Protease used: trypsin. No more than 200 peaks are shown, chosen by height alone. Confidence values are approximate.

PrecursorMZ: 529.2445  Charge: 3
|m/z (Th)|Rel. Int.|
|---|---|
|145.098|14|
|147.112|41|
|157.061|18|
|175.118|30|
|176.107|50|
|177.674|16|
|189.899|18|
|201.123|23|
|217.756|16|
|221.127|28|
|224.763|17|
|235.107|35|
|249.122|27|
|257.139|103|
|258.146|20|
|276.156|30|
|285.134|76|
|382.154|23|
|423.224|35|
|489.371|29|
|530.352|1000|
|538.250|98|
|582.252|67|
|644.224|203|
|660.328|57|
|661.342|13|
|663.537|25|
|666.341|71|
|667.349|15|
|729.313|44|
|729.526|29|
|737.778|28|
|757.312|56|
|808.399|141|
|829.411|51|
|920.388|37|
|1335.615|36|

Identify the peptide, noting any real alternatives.
* HFDEDLYKDFEK - 99%

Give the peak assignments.
mz,ion
147.112,y1
276.156,y2
423.224,y3
538.250,y4
666.341,y5
829.411,y6
285.134,b2
644.224,b5
757.312,b6
920.388,b7
582.252,b9(2+)
258.146,y2-H2O
382.154,b3-H2O
257.139,a2
667.349,y5 M+1

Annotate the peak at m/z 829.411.
The peak at m/z 829.411 comes from y6, that is, the last 6 residues (YKDFEK), charge 1+.

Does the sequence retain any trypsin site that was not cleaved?
Missed cleavage count: 1; located after K8.

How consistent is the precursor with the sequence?
We calculate m/z 529.2438, so the error is +1.3 ppm.

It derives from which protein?
La-related protein 1A (LARP1A, Q940X9), residues 750 to 761 (not unique: other genes encoding it, 4).